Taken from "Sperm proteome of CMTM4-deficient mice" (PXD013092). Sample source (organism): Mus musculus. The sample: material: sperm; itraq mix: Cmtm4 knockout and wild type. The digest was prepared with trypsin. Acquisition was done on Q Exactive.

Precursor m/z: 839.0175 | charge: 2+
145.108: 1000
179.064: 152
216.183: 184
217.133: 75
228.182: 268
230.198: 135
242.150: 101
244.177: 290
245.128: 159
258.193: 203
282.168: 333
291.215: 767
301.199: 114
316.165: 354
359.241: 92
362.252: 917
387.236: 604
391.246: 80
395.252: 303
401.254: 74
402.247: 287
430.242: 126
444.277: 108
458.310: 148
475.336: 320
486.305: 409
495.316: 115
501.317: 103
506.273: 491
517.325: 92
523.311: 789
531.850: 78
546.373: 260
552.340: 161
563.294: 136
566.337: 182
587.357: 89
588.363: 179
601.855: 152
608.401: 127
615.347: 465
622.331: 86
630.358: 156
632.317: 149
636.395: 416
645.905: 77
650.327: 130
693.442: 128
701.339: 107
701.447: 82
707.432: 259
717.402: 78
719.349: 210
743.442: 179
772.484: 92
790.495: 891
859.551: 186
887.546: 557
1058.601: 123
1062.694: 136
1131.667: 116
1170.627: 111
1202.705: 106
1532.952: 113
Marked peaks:
* 291.215 = y1 +K[iTRAQ4plex]
* 362.252 = y2 +A
* 475.336 = y3 +I
* 546.373 = y4 +A
* 693.442 = y5 +F
* 790.495 = y6 +P
* 1062.694 = y7 +K[iTRAQ4plex]
* 531.850 = y7++
* 645.905 = y9++ +VE
* 258.193 = b1 +[iTRAQ4plex]-I
* 387.236 = b2 +E
* 486.305 = b3 +V
* 615.347 = b4 +E
* 887.546 = b5 +K[iTRAQ4plex]
* 444.277 = b5++
* 1131.667 = b7 +PF
* 566.337 = b7++
* 1202.705 = b8 +A
* 601.855 = b8++
* 230.198 = a1
* 359.241 = a2
* 458.310 = a3
* 859.551 = a5
* 217.133 = internal-PF-CO
* 245.128 = internal-PF
* 316.165 = internal-PFA
* 402.247 = internal-EK[iTRAQ4plex]
* 501.317 = internal-VEK[iTRAQ4plex]
* 517.325 = internal-K[iTRAQ4plex]PF
* 588.363 = internal-K[iTRAQ4plex]PFA
* 630.358 = internal-EVEK[iTRAQ4plex]
* 145.108 = whole tag
Best hit: [iTRAQ4plex]-IEVEK[iTRAQ4plex]PFAIAK[iTRAQ4plex]
Assignment confidence: near certain
PTMs: an iTRAQ 4-plex tag on the N-terminus, an iTRAQ 4-plex tag on K5 and an iTRAQ 4-plex tag on K11
Elemental formula: C71[13C]9H133N16[15N]3O19
Calculated mass: 1676.0238 Da
Explained intensity: 61%
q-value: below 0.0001
Source protein: Peptidyl-prolyl cis-trans isomerase B (Ppib, P24369)
Protein positions: 205-215
Protein's organism: Mus musculus
Residues whose order the peaks leave open: none